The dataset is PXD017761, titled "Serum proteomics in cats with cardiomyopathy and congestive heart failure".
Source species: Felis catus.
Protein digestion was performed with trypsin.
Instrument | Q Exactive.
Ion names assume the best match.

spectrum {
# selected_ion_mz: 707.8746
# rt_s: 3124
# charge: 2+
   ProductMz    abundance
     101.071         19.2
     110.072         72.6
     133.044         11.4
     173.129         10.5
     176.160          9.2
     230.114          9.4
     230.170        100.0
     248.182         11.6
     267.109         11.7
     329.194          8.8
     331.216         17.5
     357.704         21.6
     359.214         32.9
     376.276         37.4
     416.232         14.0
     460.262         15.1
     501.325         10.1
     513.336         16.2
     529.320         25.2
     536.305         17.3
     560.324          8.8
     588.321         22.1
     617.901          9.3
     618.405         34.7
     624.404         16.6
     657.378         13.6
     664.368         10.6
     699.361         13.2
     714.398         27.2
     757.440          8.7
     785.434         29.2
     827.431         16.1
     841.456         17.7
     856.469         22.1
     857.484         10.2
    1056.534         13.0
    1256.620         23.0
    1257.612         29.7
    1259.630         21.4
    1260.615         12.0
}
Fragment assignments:
376.276 → y1
536.305 → y2
664.368 → y3
827.431 → y4
1056.534 → y6
359.214 → b1
460.262 → b2
588.321 → b3
331.216 → a1
560.324 → a3
699.361 → prec-NH3 2+
101.071 → imm(Q)
133.044 → imm(C(cam))
230.170 → whole tag
Ranked matches:
  (+229.16)-ETQYQC(+57.02)K(+229.16) - very strong
PTMs: a TMT 6/10/11-plex tag on the N-terminus, carbamidomethylation on C6 and a TMT 6/10/11-plex tag on K7; Formula: C55[13C]8H101N13[15N]2O19S; Theoretical neutral mass: 1413.7328 Da; Mass error: +1.3 ppm; Organism: Felis catus; Neutral mass: 1413.735 Da; Residues whose order the peaks leave open: none